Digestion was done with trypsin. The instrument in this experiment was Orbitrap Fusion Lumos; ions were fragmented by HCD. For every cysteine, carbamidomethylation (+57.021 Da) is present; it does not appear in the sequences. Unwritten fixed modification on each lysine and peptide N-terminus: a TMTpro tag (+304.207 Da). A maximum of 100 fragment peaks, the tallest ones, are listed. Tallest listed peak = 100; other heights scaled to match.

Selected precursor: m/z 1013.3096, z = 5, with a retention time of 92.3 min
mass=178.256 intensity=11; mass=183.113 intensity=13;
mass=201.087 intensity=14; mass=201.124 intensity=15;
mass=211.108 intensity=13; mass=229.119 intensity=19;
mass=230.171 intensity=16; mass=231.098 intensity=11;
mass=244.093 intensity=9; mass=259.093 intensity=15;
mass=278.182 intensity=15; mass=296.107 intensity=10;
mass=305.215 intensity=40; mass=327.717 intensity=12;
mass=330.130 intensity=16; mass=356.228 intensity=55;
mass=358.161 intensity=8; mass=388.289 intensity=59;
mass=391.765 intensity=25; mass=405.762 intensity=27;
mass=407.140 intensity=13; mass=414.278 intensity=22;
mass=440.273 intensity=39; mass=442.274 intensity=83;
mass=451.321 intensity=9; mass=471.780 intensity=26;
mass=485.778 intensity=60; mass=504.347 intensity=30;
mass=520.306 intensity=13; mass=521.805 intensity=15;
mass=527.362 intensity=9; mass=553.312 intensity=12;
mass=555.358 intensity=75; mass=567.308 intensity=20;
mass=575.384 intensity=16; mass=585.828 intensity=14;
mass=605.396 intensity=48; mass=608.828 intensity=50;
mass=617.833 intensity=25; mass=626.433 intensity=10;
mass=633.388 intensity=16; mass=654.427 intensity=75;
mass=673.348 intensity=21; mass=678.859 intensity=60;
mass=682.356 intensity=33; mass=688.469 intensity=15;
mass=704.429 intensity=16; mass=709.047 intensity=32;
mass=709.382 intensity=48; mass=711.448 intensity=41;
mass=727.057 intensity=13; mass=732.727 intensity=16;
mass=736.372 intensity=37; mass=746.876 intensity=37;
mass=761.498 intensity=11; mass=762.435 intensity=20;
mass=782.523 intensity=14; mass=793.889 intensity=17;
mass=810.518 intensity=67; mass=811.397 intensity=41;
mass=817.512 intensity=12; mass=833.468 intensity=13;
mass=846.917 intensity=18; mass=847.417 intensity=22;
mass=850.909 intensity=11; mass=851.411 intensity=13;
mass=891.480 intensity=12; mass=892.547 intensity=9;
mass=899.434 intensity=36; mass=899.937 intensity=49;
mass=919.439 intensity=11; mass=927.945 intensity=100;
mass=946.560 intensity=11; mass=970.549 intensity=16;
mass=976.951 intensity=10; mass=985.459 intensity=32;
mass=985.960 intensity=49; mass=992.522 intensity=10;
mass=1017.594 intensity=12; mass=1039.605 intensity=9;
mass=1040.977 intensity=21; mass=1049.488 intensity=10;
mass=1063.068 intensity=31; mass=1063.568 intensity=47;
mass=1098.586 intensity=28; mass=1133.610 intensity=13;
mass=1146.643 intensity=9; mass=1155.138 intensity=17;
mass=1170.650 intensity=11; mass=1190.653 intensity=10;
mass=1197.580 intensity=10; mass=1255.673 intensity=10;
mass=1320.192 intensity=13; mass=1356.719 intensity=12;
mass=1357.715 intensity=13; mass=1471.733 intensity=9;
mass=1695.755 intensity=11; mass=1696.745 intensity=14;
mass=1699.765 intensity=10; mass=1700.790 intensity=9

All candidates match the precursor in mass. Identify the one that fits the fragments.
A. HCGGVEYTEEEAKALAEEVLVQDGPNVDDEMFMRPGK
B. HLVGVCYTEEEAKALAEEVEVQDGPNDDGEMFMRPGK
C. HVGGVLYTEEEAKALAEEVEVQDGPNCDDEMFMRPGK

(B)

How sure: high, 99%
Labelled peaks:
201.087  internal EA
201.124  internal EV-CO
211.108  internal EV-H2O
229.119  internal EV
231.098  internal TE
244.093  internal QD
259.093  internal EE
278.182  b2^2
305.215  intact tag
327.717  b3^2
330.130  internal EEA
356.228  b4^2
358.161  internal EEV
405.762  b5^2
414.278  a1
442.274  b1
451.321  y1
485.778  b6^2
504.347  internal AK
520.306  y6^2
527.362  a2
555.358  b2
567.308  b7^2
575.384  internal AKA
585.828  y7^2
605.396  y3
608.828  b8-H2O^2
617.833  b8^2
626.433  a3
633.388  internal EAK
654.427  b3
673.348  b9-H2O^2
678.859  y9^2
682.356  b9^2
688.469  internal AKAL
704.429  internal EAKA
709.047  b13^3
709.382  b13^3+i
711.448  b4
732.727  b14^3
736.372  y10^2
746.876  b10^2
761.498  y4
762.435  internal EEAK
782.523  a5
793.889  y11^2
810.518  b5
811.397  b11^2
846.917  b12^2
847.417  b12^2+i
850.909  y12^2
851.411  y12^2+i
899.434  y13^2
899.937  y13^2+i
919.439  y14-NH3^2
927.945  y14^2
970.549  b6
976.951  y15-NH3^2
985.459  y15^2
985.960  y15^2+i
1039.605  y6
1040.977  y16-NH3^2
1049.488  y16^2
1063.068  b13^2
1063.568  b13^2+i
1098.586  b14^2
1133.610  b7
1155.138  b15^2
1170.650  y7
1190.653  b16^2
1356.719  y9
1357.715  y9+i
1471.733  y10